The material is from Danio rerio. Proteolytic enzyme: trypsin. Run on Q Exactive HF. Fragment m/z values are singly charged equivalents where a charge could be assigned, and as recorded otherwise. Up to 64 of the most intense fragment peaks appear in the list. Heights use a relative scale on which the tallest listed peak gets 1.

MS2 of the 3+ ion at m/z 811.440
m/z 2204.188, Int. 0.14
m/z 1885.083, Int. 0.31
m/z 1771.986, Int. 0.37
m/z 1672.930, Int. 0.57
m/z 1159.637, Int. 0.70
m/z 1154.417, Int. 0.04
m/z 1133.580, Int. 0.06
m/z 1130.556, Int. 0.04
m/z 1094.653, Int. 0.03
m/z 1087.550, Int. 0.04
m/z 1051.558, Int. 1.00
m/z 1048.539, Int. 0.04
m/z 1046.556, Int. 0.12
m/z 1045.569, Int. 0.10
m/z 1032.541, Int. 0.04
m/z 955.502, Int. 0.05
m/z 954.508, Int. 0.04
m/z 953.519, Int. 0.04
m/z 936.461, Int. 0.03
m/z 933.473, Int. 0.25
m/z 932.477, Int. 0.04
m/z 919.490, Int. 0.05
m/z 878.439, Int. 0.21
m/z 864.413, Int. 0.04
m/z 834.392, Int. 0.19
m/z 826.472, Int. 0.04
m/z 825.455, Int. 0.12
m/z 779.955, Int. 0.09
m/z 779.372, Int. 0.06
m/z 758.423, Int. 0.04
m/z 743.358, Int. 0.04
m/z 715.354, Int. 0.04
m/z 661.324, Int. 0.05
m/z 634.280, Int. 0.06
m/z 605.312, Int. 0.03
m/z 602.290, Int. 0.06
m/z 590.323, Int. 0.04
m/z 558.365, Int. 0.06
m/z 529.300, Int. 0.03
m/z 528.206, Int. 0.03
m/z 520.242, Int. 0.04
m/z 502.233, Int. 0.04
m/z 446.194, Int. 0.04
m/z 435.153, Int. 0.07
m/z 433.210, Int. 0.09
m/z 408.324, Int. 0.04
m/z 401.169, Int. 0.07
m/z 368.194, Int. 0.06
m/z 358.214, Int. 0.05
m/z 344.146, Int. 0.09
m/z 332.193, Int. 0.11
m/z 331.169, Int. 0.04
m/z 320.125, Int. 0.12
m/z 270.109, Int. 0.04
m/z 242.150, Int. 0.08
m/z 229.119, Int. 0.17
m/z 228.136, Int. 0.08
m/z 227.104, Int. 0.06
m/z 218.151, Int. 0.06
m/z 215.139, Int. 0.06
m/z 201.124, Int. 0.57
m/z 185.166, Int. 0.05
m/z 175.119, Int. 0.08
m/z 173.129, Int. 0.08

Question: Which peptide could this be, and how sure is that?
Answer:
* DLDGFLVGGASLKPEFIDIINAK (confident)

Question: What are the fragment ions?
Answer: 1159.64 = y_10 | 201.12 = a_2 | 1672.93 = y_16 | 1771.99 = y_17 | 1885.08 = y_18 | 229.12 = b_2 | 2204.19 = y_21 | 320.13 = internal DGF | 332.19 = y_3 | 1045.57 = y_9-NH3 | 344.15 = b_3 | 779.96 = y_14++ | 433.21 = internal LDGF | 228.14 = internal IN | 401.17 = b_4 | 227.10 = internal PE | 558.37 = y_5 | 218.15 = y_2 | 661.32 = b_6

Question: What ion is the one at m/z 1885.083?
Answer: You are looking at y_18 at m/z 1885.083, which corresponds to the last 18 residues (LVGGASLKPEFIDIINAK), charge 1+.

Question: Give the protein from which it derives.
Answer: Triosephosphate isomerase B (tpi1b, Q90XG0), residues 225 to 247.